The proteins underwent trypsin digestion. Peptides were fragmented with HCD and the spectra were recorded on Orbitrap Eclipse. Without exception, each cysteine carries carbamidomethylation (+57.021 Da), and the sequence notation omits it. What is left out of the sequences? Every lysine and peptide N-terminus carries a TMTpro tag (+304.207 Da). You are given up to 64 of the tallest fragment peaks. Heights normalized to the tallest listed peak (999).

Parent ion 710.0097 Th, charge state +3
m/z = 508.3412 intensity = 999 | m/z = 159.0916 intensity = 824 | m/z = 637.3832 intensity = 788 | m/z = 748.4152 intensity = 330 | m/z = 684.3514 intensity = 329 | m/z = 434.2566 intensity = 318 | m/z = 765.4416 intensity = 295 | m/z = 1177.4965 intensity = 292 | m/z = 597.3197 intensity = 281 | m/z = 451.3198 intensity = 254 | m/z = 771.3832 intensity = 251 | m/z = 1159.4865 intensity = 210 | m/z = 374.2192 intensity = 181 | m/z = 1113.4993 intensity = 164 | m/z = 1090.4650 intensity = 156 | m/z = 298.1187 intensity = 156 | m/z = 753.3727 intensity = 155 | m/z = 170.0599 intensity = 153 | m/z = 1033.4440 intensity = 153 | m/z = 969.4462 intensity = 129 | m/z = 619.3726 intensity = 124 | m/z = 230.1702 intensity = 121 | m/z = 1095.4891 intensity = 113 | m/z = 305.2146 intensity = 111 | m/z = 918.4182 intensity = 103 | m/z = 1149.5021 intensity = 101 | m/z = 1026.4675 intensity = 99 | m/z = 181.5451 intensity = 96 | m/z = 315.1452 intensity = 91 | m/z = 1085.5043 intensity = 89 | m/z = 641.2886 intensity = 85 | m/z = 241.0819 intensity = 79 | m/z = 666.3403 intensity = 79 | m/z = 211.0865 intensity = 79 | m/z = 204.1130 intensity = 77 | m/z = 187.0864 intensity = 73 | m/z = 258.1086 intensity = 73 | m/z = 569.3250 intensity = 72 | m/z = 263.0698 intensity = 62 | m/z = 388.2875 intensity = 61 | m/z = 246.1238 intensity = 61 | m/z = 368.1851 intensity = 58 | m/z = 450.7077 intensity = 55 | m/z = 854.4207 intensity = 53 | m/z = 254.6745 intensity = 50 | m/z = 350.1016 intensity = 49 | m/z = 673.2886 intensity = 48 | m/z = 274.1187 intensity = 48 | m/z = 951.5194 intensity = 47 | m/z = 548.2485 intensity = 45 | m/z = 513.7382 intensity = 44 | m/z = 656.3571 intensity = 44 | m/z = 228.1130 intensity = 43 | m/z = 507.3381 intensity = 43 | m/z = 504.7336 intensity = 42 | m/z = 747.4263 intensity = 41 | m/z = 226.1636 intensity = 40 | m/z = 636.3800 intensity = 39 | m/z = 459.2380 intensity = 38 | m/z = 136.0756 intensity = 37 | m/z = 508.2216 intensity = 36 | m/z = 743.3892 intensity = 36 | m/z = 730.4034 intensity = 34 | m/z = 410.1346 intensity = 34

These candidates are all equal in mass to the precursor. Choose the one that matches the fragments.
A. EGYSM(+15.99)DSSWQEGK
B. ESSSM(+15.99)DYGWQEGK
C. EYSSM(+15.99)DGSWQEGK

C, namely EYSSM(+15.99)DGSWQEGK. Number of matched b and y ions: 10 for A, 9 for B and 15 for C.

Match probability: 99%
Assignments:
| m/z | ion |
|---|---|
| 136.0756 | imm(Y) |
| 159.0916 | imm(W) |
| 226.1636 | y1++ |
| 246.1238 | internal-SW-CO |
| 254.6745 | y2++ |
| 258.1086 | internal-QE |
| 263.0698 | internal-M(+15.99)D |
| 274.1187 | internal-SW |
| 305.2146 | whole tag |
| 315.1452 | internal-WQ |
| 350.1016 | internal-SM(+15.99)D |
| 374.2192 | y4-H2O++ |
| 434.2566 | b1+ |
| 451.3198 | y1+ |
| 508.3412 | y2+ |
| 569.3250 | a2+ |
| 597.3197 | b2+ |
| 619.3726 | y3-H2O+ |
| 637.3832 | y3+ |
| 656.3571 | a3+ |
| 666.3403 | b3-H2O+ |
| 684.3514 | b3+ |
| 743.3892 | a4+ |
| 747.4263 | y4-H2O+ |
| 748.4152 | y4-NH3+ |
| 753.3727 | b4-H2O+ |
| 765.4416 | y4+ |
| 771.3832 | b4+ |
| 854.4207 | b5-CH4SO+ |
| 918.4182 | b5+ |
| 951.5194 | y5+ |
| 969.4462 | b6-CH4SO+ |
| 1026.4675 | b7-CH4SO+ |
| 1033.4440 | b6+ |
| 1090.4650 | b7+ |
| 1113.4993 | b8-CH4SO+ |
| 1149.5021 | a8+ |
| 1159.4865 | b8-H2O+ |
| 1177.4965 | b8+ |